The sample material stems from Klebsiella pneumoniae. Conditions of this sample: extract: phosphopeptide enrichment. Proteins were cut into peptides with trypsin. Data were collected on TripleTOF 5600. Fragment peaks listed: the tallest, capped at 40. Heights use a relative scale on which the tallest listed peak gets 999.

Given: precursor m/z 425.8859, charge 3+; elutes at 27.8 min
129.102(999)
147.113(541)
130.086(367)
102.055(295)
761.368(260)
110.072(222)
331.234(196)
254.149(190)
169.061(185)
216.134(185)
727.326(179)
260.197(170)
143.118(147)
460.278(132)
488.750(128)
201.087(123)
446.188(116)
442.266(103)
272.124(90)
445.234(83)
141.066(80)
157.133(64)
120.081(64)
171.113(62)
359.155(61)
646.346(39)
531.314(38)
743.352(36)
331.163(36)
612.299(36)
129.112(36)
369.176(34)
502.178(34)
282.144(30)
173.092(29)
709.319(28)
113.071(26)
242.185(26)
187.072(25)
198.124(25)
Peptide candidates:
1) EGISKDDAEALK, probability 99%
Formula: C53H90N14O22 | Error: +0.4 ppm | Explained intensity: 86% | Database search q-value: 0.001 | Organism: Klebsiella pneumoniae
Matched peaks:
102.06 a1+
129.10 y1-H2O+
130.09 y1-NH3+
143.12 int GI-CO
147.11 y1+
169.06 b2-H2O+
171.11 int GI
173.09 int AE-CO
187.07 b2+
198.12 int SK-H2O
201.09 int AE
216.13 int SK
242.19 y2-H2O+
260.20 y2+
272.12 int AEA
282.14 b3-H2O+
331.16 int SKD
331.23 y3+
359.16 int KDD
369.18 b4-H2O+
442.27 y4-H2O+
445.23 y8++
446.19 int SKDD
460.28 y4+
488.75 y9++
531.31 y5+
612.30 b6-H2O+
646.35 y6+
727.33 b7-H2O+
743.35 y7-H2O+
761.37 y7+